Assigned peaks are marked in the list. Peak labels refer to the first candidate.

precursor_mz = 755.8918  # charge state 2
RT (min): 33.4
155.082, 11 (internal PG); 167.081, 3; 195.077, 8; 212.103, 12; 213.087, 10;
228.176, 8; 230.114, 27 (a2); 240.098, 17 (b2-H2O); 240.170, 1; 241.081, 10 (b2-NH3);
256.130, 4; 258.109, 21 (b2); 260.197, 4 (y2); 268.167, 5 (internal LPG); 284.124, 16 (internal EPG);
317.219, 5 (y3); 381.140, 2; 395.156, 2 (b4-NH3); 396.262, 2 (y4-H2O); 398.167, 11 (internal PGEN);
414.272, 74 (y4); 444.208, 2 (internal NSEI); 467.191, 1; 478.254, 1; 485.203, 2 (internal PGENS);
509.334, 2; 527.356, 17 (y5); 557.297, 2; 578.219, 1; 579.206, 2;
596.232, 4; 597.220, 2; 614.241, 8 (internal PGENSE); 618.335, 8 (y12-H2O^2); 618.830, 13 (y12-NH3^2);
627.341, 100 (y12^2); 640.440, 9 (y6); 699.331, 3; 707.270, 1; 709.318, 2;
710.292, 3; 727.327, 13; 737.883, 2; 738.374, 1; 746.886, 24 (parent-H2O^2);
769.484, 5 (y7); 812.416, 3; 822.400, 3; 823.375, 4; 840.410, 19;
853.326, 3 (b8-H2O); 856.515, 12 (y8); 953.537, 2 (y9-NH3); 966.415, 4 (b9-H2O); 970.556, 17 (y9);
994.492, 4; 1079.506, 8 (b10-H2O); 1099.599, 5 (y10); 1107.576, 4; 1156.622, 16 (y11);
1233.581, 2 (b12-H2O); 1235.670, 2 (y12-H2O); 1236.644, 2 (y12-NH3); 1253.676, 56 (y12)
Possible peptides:
* QEPGENSEILPGLK (0.99)
Calculated mass: 1509.7675 Da; Error: +1.0 ppm; Intensity explained: 80%; Bond coverage: 11 of 13; Residues whose order the peaks leave open: Q1-E2, L13-K14

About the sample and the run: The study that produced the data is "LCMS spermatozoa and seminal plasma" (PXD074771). This sample is of Equus caballus origin. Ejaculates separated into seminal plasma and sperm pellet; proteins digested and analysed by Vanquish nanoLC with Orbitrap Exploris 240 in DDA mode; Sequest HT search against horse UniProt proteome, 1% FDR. Conditions of this sample: material: seminal plasma. Digested with trypsin. Spectra were acquired by HCD fragmentation.